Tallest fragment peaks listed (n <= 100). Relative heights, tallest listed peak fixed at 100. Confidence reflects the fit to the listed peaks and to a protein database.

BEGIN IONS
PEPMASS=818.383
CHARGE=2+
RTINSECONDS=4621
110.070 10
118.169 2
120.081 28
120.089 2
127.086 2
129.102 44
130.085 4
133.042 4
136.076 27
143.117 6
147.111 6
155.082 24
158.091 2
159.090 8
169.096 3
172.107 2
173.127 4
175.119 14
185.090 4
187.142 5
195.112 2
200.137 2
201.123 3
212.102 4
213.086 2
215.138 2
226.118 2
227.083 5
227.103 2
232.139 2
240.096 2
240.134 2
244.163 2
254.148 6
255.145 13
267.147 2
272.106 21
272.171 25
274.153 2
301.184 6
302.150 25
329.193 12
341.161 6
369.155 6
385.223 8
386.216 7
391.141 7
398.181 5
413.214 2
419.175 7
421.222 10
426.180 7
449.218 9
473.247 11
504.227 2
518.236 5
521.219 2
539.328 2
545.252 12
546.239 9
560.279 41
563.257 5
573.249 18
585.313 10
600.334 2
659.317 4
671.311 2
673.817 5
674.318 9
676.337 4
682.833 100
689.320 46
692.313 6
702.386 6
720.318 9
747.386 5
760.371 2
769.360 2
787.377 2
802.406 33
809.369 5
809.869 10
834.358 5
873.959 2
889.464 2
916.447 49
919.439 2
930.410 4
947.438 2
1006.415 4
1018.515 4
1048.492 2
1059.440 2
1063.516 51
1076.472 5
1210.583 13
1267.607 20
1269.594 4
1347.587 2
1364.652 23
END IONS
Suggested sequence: C(pyrocam)KPGFFNLESSNPR
Posterior probability: 75%
Fragment ions: y1 (175.119); y2 (272.171); y3 (386.216); y4 (473.247); y5 (560.279); y6 (689.320); y7 (802.406); y8 (916.447); y9 (1063.516); y10 (1210.583); y11 (1267.607); y12 (1364.652); y12++ (682.833); b2 (272.106); b3 (369.155); b4 (426.180); b5 (573.249); b6 (720.318); b7 (834.358); b8 (947.438); y1-NH3 (158.091); y2-NH3 (255.145); y6-H2O (671.311); y12-NH3++ (674.318); b8-NH3 (930.410); a3 (341.161); a5 (545.252); precursor-NH3++ (809.869); int PG-CO (127.086); int PG (155.082); int NP (212.102); int PGF (302.150); int PGFF (449.218); int PGFFN (563.257); imm. F (120.081)

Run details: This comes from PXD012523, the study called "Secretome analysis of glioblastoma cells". This sample is of Homo sapiens origin. Conditions of this sample: strain: LN308 glioblastoma cell line; material: conditioned medium (secretome); medium: serum-free DMEM; extract: ethanol-precipitated proteins, tryptic digest. The protein sample was treated with trypsin for digestion. The peptide ions were fragmented by HCD; the mass spectrometer was Q Exactive.